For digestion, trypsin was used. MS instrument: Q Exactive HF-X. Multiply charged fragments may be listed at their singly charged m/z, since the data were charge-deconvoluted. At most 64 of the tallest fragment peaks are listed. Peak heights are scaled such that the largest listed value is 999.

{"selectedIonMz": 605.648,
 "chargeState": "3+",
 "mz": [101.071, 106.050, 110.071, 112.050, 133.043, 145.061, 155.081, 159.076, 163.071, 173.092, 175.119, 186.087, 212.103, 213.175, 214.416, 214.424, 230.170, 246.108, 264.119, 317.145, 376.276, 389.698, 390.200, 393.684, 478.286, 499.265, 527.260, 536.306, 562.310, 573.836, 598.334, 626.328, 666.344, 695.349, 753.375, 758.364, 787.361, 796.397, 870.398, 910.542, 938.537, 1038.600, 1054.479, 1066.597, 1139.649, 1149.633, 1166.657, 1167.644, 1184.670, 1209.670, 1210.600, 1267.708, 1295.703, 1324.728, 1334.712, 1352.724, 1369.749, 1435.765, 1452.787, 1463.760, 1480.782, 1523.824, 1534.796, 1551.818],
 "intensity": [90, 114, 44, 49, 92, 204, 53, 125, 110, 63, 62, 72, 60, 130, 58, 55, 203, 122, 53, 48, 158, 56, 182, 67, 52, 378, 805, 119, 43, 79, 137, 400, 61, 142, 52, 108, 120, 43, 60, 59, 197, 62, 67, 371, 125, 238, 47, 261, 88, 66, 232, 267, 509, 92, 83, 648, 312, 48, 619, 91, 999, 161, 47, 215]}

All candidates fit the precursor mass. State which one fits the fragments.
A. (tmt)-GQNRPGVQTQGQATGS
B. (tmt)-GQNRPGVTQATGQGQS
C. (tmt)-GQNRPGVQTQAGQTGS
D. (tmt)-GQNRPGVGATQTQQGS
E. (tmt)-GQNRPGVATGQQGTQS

Pick A, (tmt)-GQNRPGVQTQGQATGS.

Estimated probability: 99%
Identified fragments:
mz,ion
101.071,immonium Q
106.050,y1
145.061,y2-H2O
163.071,y2
230.170,whole tag
246.108,y3-H2O
264.119,y3
317.145,y4-H2O
910.542,a7
938.537,b7
1038.600,a8
1066.597,b8
1139.649,a9
1149.633,b9-H2O
1167.644,b9
1267.708,a10
1295.703,b10
1324.728,a11
1334.712,b11-H2O
1352.724,b11
1452.787,a12
1463.760,b12-NH3
1480.782,b12
1523.824,a13
1534.796,b13-NH3
1551.818,b13